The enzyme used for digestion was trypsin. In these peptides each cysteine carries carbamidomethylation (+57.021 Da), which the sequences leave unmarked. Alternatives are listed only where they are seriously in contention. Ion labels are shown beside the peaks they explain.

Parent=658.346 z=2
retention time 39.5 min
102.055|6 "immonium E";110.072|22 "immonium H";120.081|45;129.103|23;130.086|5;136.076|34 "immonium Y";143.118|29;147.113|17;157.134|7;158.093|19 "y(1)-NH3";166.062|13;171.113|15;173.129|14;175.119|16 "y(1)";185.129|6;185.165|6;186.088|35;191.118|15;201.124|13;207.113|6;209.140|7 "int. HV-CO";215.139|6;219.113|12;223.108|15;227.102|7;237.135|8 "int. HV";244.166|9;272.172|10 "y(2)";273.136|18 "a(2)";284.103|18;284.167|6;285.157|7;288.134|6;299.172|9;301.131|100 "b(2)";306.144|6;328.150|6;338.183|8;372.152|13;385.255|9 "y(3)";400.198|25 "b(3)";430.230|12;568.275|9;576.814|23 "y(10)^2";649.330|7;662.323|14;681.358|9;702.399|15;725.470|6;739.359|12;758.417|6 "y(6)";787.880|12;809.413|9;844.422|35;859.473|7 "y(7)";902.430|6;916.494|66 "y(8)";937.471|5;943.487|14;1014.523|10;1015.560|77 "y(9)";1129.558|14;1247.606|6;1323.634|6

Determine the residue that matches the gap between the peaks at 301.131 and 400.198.
Gap 99.067: valine (V), residue mass 99.068.

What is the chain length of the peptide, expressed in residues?
Peptide length = 11 residues.

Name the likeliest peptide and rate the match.
YHVGTMIEIPR
Confidence in the match: firm

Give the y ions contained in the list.
y1, y2, y3, y6, y7, y8, y9 and y10.

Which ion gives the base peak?
The peak at m/z 301.131 is the ion b(2), which here means the first 2 residues (YH), charge 1+.

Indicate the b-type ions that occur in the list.
b2 and b3.